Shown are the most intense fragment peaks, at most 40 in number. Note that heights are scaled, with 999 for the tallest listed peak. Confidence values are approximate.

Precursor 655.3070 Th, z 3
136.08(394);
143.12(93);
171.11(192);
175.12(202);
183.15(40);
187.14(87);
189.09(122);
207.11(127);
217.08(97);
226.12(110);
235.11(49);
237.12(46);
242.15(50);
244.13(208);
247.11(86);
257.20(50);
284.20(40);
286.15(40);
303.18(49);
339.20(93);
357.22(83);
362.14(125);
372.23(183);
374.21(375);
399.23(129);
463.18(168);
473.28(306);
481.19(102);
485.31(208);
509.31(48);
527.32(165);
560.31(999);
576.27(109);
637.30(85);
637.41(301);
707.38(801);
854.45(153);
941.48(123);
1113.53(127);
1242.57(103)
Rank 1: DTYTLQEGDSFFSVAQR, probability 0.99
Mods: none
Elemental formula: C86H126N22O31
Error: +1.6 ppm
Intensity explained: 71%
Bonds covered: 12 of 16
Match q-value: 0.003
Source protein: Putative hydrolase SMU_367 (SMU_367, Q8DVU8)
Taxon: Streptococcus mutans
Fragment matches: 175.12 (y1), 303.18 (y2), 374.21 (y3), 473.28 (y4), 560.31 (y5), 707.38 (y6), 854.45 (y7), 941.48 (y8), 1113.53 (y10), 1242.57 (y11), 217.08 (b2), 481.19 (b4), 286.15 (y2-17), 362.14 (b3-18), 463.18 (b4-18), 576.27 (b5-18), 189.09 (a2), 143.12 (internal VA-28), 171.11 (internal VA), 207.11 (internal SF-28), 235.11 (internal SF), 242.15 (internal LQ), 136.08 (imm. Y)

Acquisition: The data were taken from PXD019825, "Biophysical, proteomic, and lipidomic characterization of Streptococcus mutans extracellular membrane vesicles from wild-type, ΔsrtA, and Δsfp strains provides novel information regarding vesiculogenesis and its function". The specimen is from Streptococcus mutans serotype C. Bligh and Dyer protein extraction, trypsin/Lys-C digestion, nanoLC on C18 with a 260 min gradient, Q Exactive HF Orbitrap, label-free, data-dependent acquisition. Enzyme: trypsin. Spectra from Q Exactive HF.